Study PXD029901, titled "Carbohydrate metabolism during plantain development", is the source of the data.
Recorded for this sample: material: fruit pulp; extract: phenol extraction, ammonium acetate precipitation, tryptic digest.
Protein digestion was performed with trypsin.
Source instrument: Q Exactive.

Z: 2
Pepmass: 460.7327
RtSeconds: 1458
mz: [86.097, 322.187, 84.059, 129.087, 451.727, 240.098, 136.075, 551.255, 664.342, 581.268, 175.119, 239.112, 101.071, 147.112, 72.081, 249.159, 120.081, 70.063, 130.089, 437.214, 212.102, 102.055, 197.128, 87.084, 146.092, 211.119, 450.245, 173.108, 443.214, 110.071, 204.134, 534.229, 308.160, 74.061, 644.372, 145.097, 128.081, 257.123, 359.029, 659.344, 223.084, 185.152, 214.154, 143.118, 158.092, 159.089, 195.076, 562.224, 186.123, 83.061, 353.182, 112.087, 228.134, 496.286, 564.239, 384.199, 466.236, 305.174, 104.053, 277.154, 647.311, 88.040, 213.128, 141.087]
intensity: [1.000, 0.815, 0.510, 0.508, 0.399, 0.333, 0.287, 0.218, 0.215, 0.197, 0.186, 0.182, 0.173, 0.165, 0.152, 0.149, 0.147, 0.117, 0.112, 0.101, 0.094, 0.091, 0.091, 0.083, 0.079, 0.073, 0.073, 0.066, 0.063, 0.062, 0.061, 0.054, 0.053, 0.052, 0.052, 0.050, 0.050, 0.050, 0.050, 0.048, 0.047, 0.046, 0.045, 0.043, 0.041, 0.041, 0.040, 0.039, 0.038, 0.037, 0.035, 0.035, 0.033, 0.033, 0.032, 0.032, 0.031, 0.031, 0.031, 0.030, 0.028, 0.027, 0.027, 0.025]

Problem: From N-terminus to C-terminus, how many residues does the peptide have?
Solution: 7 residues long.

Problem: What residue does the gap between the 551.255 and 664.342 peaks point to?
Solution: Measured gap 113.087 versus residue mass 113.084: a match to leucine or isoleucine (L/I).

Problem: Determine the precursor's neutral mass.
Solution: Using (m/z − 1.00728) × 2, the mass is 919.451 Da.

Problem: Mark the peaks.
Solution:
86.097 → imm. L/I
322.187 → y2
451.727 → prec-18^2
240.098 → b2-17
551.255 → y4
664.342 → y5
581.268 → b5-18
175.119 → y1
239.112 → b2-18
101.071 → a1
120.081 → imm. F
437.214 → y3
534.229 → y4-17
257.123 → b2
158.092 → y1-17
353.182 → b3-17
112.087 → imm. R-17
228.134 → int(LN)
466.236 → b4-18
647.311 → y5-17
88.040 → imm. D

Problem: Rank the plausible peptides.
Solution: QQLNDFR, 0.99